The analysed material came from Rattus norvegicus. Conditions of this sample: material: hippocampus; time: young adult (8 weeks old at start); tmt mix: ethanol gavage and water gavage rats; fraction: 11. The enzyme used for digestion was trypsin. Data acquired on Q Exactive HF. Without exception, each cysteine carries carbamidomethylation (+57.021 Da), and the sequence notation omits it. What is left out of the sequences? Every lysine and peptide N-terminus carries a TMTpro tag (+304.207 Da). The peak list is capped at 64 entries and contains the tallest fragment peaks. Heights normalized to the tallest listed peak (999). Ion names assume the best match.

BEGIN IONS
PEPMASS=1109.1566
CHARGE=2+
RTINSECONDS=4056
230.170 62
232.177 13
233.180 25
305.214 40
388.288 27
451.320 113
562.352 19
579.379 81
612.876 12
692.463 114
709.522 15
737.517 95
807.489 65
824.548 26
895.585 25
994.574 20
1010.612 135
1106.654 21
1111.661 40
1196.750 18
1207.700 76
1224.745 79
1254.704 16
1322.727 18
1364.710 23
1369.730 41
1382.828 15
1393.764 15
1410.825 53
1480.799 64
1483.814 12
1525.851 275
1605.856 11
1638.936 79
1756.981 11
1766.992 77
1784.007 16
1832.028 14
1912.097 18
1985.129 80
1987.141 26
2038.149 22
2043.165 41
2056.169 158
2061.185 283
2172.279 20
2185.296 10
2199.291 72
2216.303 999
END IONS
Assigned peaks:
| m/z | ion |
|---|---|
| 451.320 | y1 +K |
| 579.379 | y2 +Q |
| 692.463 | y3 +I |
| 807.489 | y4 +D |
| 1106.654 | y6 +LW |
| 1207.700 | y7 +T |
| 1322.727 | y8 +D |
| 1393.764 | y9 +A |
| 1480.799 | y10 +S |
| 737.517 | b1 +K |
| 824.548 | b2 +S |
| 895.585 | b3 +A |
| 1010.612 | b4 +D |
| 1111.661 | b5 +T |
| 1224.745 | b6 +L |
| 612.876 | b6^2 |
| 1410.825 | b7 +W |
| 1525.851 | b8 +D |
| 1638.936 | b9 +I |
| 1766.992 | b10 +Q |
| 562.352 | y2-17 |
| 709.522 | a1 |
| 1196.750 | a6 |
| 1382.828 | a7 |
| 305.214 | cleaved tag |
Interpretation: KSADTLWDIQK
Reliability: 99%
Mass error: -0.0 ppm; From protein: L-lactate dehydrogenase B chain (Ldhb, P42123); Position in protein: 319-329; Species: Rattus norvegicus; Measured neutral mass: 2216.299 Da; Order not shown by the fragments: none